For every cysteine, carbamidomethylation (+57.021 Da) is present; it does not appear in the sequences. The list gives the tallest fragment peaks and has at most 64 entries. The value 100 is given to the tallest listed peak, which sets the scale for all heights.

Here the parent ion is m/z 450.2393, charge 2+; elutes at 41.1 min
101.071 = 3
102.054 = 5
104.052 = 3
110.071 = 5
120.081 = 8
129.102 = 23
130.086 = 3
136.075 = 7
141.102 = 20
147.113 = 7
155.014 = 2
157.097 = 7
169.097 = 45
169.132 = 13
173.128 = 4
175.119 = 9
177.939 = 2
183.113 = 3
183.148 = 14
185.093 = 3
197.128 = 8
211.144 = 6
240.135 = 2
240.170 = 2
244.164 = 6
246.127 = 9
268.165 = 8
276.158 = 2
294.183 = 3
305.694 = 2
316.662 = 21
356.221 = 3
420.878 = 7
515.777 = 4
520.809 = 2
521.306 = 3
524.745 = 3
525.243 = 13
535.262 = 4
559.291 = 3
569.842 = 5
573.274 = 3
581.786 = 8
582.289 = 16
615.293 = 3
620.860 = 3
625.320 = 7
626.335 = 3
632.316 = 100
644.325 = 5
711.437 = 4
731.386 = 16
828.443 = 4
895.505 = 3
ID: APVPSCLR, probability 99%
Formula: C38H66N12O11S
Precursor mass error: -6.0 ppm
Share of listed intensity explained: 56%
Bonds covered: 5 of 7
Neutral mass: 898.464 Da
Order not fixed by the main ion series: S5-L7
Explained peaks:
a2 141.102
int. PS-28 157.097
b2 169.097
int. PV-28 169.132
y1 175.119
int. PS 185.093
int. PV 197.128
a3 240.170
b3 268.165
int. PVP 294.183
y5^2 316.662
y4 535.262
y5-17 615.293
y5 632.316
y6 731.386
y7 828.443

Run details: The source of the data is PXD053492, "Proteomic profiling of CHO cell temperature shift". Sampled organism(s): Cricetulus griseus. Recorded for this sample: strain: CHO-K1 (monoclonal antibody producing); material: cells; medium: SFM-II; treatment: temperature shift to 31 °C. Digested with trypsin. Note that the data were acquired on Orbitrap Eclipse with HCD fragmentation.